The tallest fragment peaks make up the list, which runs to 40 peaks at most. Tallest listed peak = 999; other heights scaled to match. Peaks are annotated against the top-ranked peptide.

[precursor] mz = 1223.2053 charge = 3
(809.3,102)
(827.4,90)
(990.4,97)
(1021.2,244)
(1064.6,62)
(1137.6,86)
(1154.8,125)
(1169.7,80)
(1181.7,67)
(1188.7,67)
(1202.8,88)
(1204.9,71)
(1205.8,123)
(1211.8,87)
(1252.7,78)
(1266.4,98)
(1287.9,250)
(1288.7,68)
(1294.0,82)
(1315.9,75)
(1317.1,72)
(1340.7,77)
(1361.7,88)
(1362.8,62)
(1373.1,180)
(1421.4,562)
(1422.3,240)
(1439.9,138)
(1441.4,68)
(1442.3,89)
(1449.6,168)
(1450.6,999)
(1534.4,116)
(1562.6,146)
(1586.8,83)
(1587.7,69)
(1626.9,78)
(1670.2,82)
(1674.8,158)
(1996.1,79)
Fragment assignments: no ion series assigned
Candidate peptides: unknown
Neutral mass: 3666.594 Da

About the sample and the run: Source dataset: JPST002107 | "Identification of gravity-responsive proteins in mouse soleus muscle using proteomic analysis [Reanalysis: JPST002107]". The sample derives from Mus musculus. Sample conditions: strain: C57BL/6J; material: soleus muscle; treatment: hypergravity. Digestion protease: trypsin. The data come from LTQ Orbitrap Elite. MS2 resolution: low (0.5 m/z tolerance).